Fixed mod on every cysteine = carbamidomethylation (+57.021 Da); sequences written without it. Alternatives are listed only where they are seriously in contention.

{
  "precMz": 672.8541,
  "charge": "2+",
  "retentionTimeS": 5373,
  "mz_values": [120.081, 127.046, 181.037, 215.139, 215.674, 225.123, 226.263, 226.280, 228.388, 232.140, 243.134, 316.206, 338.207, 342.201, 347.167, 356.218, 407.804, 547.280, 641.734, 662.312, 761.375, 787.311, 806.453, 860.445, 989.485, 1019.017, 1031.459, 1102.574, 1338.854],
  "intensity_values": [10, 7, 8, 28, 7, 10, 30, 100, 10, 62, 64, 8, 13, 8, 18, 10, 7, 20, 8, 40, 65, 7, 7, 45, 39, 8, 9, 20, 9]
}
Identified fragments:
ion	m/z
y2	232.140
y3	347.167
y5	547.280
y6	662.312
y7	761.375
y8	860.445
y9	989.485
y10	1102.574
b2	243.134
b3	356.218
b2-H2O	225.123
b3-H2O	338.207
a2	215.139
LEV internal	342.201
ID: ELLEVVDSLN(deam)GR
Confidence: 99%
Modified residues: deamidation on N10
Cleavages seen: 8 of 11
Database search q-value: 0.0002
Neutral mass: 1343.694 Da
Residues whose order the peaks leave open: E1-L2, S8-L9, G11-R12

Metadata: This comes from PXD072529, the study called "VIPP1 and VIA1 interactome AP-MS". Species in the dataset: Synechocystis sp. PCC 6803 and Chlamydomonas reinhardtii. Sample conditions: extract: co-immunoprecipitation eluate, in-gel trypsin digest. The proteins were cleaved with trypsin. Fragmentation | HCD.